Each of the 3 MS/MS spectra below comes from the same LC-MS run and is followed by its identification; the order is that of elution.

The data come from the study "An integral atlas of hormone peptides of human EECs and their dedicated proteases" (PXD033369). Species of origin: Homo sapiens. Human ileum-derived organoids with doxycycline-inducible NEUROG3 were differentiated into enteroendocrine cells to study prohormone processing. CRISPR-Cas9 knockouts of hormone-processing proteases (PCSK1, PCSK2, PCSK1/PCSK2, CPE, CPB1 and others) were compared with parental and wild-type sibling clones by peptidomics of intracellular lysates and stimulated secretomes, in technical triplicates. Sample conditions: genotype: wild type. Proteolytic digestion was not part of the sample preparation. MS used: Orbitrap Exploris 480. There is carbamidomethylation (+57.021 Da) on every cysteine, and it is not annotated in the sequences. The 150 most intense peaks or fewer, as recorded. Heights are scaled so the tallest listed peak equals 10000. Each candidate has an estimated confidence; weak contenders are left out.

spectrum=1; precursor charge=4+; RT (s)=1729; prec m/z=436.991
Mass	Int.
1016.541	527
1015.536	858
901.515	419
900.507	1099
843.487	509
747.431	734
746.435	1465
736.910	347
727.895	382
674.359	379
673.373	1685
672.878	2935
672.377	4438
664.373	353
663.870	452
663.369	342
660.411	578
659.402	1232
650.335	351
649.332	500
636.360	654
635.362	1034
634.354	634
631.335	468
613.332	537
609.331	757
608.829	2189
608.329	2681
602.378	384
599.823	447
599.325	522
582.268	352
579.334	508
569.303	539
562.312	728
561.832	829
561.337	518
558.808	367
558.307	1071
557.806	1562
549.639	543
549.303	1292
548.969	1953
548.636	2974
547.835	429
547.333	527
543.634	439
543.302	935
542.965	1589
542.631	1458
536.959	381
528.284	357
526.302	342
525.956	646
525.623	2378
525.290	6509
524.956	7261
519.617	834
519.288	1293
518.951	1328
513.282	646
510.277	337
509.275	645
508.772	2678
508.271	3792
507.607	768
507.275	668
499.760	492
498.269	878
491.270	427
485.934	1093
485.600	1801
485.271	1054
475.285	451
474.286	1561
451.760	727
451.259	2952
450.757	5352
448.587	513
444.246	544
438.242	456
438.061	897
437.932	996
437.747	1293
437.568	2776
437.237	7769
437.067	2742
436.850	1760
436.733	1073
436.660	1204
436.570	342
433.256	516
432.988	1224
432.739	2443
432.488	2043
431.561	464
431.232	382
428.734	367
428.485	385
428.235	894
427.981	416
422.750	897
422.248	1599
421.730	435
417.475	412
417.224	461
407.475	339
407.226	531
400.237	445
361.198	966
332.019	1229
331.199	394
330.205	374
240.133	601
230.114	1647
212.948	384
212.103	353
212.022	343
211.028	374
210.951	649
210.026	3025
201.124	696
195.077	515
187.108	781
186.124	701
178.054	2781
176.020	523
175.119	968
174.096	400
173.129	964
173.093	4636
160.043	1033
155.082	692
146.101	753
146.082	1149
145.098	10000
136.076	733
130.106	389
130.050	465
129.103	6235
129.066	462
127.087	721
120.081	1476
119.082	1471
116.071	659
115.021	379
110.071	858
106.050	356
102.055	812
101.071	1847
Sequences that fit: {"TATQKTVDGPSGKLWR": 0.99}
PTMs: none
Stretches of unproven order: none
Ion assignments: 101.071 immonium Q; 145.098 a2; 146.101 a2 13C; 155.082 b2-18; 173.093 b2; 173.129 internal TV-28; 174.096 b2 13C; 175.119 y1; 186.124 internal GK; 201.124 internal TV; 212.103 internal TQ-18; 230.114 internal TQ; 330.205 y5^2; 361.198 y2; 422.248 y7^2; 422.750 y7^2 13C; 432.488 p-18^4; 432.739 p-17^4; 432.988 p-17^4 13C; 444.246 internal KTVD; 448.587 y12^3; 450.757 y8^2; 451.259 y8^2 13C; 451.760 y8^2 13C2; 474.286 y3; 475.285 y3 13C; 491.270 y13^3; 499.760 y9-17^2; 508.271 y9^2; 508.772 y9^2 13C; 509.275 y9^2 13C2; 524.956 y14^3; 525.290 y14^3 13C; 525.623 y14^3 13C2; 525.956 y14^3 13C3; 548.636 y15^3; 548.969 y15^3 13C; 549.303 y15^3 13C2; 549.639 y15^3 13C3; 557.806 y10^2; 558.307 y10^2 13C; 558.808 y10^2 13C2; 599.325 y11-18^2; 599.823 y11-18^2 13C; 602.378 y4; 608.329 y11^2; 608.829 y11^2 13C; 609.331 y11^2 13C2; 613.332 b6-18; 659.402 y5; 663.369 y12-18^2; 663.870 y12-17^2; 664.373 y12-17^2 13C; 672.377 y12^2; 672.878 y12^2 13C; 727.895 y13-17^2; 746.435 y6; 747.431 y6 13C; 843.487 y7; 900.507 y8; 901.515 y8 13C; 1015.536 y9; 1016.541 y9 13C

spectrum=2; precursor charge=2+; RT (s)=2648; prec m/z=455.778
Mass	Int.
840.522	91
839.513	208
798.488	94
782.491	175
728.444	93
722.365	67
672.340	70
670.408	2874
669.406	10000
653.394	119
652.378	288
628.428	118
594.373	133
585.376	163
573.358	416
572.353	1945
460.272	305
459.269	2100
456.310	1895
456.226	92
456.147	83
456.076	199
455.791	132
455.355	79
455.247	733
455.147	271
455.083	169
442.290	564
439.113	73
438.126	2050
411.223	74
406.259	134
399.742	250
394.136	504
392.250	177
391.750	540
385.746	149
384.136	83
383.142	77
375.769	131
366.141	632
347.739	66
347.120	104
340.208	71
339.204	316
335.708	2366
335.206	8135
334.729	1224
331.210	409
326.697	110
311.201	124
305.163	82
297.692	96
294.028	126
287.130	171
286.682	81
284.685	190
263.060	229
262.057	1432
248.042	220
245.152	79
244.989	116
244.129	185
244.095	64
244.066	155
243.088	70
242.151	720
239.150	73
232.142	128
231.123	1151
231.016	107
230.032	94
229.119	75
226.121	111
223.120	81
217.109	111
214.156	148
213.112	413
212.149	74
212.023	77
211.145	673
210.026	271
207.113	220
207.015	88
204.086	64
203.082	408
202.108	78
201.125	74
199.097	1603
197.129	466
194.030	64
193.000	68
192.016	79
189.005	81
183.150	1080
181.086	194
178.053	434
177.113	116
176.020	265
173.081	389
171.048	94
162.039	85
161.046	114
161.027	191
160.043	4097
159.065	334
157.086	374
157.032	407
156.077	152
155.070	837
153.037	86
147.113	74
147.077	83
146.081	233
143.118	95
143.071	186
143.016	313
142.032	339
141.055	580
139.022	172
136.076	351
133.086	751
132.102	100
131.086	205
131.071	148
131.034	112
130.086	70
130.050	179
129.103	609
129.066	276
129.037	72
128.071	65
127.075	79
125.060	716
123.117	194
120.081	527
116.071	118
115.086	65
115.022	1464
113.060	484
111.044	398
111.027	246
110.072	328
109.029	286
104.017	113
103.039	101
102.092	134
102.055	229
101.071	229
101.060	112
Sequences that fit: {"AGLPLQVRG": 0.99}
PTMs: none
Stretches of unproven order: R8-G9
Ion assignments: 101.071 a2; 129.066 b2; 183.150 internal LP-28; 211.145 internal LP; 212.149 internal LP 13C; 214.156 a3; 232.142 y2; 242.151 b3; 286.682 y5^2; 326.697 y6-17^2; 331.210 y3; 335.206 y6^2; 335.708 y6^2 13C; 339.204 b4; 340.208 b4 13C; 391.750 y7^2; 392.250 y7^2 13C; 459.269 y4; 460.272 y4 13C; 572.353 y5; 573.358 y5 13C; 594.373 internal PLQVR; 652.378 y6-17; 669.406 y6; 670.408 y6 13C; 782.491 y7; 839.513 y8; 840.522 y8 13C

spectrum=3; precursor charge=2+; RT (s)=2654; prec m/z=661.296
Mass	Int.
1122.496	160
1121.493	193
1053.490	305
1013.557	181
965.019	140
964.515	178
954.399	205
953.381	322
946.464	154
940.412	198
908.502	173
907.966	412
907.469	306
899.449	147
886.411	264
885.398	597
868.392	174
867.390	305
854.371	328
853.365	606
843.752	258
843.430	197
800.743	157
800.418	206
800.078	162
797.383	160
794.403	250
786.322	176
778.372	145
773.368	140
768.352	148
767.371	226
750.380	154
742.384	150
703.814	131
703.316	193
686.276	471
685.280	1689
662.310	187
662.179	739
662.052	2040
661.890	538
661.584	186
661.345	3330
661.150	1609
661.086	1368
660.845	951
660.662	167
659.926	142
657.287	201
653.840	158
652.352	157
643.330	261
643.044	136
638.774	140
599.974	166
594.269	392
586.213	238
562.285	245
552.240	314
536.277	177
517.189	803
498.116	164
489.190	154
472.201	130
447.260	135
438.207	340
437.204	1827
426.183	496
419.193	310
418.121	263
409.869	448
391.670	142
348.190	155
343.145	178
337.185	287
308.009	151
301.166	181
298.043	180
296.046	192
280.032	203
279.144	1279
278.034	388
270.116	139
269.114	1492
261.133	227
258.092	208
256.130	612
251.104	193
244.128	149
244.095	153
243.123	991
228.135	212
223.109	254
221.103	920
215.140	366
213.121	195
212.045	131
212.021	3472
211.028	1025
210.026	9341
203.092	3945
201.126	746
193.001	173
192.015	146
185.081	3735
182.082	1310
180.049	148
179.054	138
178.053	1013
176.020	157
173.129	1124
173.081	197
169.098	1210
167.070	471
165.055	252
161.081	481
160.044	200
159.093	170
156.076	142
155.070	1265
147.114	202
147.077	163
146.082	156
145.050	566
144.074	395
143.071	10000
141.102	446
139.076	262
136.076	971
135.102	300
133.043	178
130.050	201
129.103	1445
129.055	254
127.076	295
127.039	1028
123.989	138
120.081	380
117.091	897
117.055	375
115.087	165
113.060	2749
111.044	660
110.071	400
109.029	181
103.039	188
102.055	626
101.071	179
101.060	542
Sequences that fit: {"TVPAPCCVPASY": 0.90}
PTMs: only the fixed ones
Stretches of unproven order: T1-V2, P3-A4, P5-C7, P9-A10
Ion assignments: 133.043 immonium C(cam); 136.076 immonium Y; 173.129 a2; 182.082 y1; 201.126 b2; 251.104 y2-18; 269.114 y2; 270.116 y2 13C; 419.193 y4-18; 437.204 y4; 438.207 y4 13C; 536.277 y5; 786.322 b7; 867.390 b8-18; 868.392 b8-18 13C; 885.398 b8; 953.381 y8; 1053.490 b10; 1121.493 y10; 1122.496 y10 13C